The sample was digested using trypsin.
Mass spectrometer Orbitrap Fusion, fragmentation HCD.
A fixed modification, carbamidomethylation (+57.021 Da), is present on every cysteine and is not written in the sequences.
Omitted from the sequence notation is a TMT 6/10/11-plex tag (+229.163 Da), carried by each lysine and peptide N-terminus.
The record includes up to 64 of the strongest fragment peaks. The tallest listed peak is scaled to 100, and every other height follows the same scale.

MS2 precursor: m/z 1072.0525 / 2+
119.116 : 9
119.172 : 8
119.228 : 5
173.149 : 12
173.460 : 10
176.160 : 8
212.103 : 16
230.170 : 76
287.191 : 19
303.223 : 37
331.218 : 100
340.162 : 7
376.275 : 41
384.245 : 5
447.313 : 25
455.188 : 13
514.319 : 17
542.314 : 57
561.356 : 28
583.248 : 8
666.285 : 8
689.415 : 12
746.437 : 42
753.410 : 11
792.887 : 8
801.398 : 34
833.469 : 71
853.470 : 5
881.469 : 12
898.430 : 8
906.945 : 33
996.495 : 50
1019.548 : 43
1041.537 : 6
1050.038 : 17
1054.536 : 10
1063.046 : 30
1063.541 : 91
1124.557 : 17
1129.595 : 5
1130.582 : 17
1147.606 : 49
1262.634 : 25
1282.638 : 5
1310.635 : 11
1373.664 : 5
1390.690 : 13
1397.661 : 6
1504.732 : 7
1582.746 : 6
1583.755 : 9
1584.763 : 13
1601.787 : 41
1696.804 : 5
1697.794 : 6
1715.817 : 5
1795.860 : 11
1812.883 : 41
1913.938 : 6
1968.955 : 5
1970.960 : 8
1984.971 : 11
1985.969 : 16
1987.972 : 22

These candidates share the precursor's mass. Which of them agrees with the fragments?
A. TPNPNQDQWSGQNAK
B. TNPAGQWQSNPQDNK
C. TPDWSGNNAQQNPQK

A
Number of matched b and y ions: 25 for A, 7 for B and 5 for C.

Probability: 0.99
Annotated peaks: [(376.275, "y1+"), (447.313, "y2+"), (561.356, "y3+"), (689.415, "y4+"), (746.437, "y5+"), (833.469, "y6+"), (1019.548, "y7+"), (1147.606, "y8+"), (1262.634, "y9+"), (1390.690, "y10+"), (1504.732, "y11+"), (1601.787, "y12+"), (801.398, "y12++"), (1715.817, "y13+"), (1812.883, "y14+"), (906.945, "y14++"), (331.218, "b1+"), (542.314, "b3+"), (753.410, "b5+"), (881.469, "b6+"), (996.495, "b7+"), (1124.557, "b8+"), (1310.635, "b9+"), (1397.661, "b10+"), (1582.746, "b12+"), (1129.595, "y8-H2O+"), (1130.582, "y8-NH3+"), (1373.664, "y10-NH3+"), (1584.763, "y12-NH3+"), (792.887, "y12-NH3++"), (1795.860, "y14-NH3+"), (898.430, "y14-NH3++"), (303.223, "a1+"), (514.319, "a3+"), (853.470, "a6+"), (1282.638, "a9+"), (1063.046, "precursor-H2O++"), (1063.541, "precursor-NH3++"), (212.103, "PN internal"), (340.162, "PNQ internal"), (455.188, "PNQD internal"), (583.248, "PNQDQ internal"), (666.285, "PNPNQD internal"), (230.170, "intact tag"), (1583.755, "b12+ M+1")]